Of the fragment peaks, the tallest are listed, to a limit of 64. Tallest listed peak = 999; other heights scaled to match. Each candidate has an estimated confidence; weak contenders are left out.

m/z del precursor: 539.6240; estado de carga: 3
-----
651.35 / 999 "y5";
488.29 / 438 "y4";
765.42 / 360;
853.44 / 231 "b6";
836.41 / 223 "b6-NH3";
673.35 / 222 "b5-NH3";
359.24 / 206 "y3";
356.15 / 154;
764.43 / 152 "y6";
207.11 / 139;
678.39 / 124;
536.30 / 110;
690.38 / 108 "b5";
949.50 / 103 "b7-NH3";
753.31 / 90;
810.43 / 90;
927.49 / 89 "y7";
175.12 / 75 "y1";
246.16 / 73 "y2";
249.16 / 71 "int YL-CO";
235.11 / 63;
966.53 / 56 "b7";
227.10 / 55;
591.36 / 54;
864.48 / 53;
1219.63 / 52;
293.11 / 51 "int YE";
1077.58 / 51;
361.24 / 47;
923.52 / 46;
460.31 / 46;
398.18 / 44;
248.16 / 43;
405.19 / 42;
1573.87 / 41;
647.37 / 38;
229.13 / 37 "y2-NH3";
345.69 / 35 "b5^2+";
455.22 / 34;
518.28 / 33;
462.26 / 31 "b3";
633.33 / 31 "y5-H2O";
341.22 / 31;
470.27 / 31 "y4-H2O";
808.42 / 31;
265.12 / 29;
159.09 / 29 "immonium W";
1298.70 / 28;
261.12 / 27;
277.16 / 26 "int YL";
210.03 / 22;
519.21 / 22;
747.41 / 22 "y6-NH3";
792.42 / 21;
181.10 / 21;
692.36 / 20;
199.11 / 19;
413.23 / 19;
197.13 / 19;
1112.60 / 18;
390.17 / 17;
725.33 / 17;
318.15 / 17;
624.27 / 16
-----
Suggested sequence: KFWGK[Carbamyl]YLYEIAR
P(correct): 0.80
Other candidates: K[Carbamyl]FWGKYLYEIAR, probability 0.05; other, probability 0.15
Source protein: Albumin (ALB, P02769)
Location: 156-167
Measured neutral mass: 1615.850 Da

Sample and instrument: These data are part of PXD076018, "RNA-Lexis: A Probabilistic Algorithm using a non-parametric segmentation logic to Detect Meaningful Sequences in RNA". The sample comes from Homo sapiens. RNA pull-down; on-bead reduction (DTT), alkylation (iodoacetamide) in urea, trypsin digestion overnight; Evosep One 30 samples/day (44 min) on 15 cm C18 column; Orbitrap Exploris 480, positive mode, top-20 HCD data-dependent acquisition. Peptides were produced with trypsin as the protease. Data were collected on Orbitrap Exploris 480. The software merged each recognised isotope cluster into one peak at charge 1.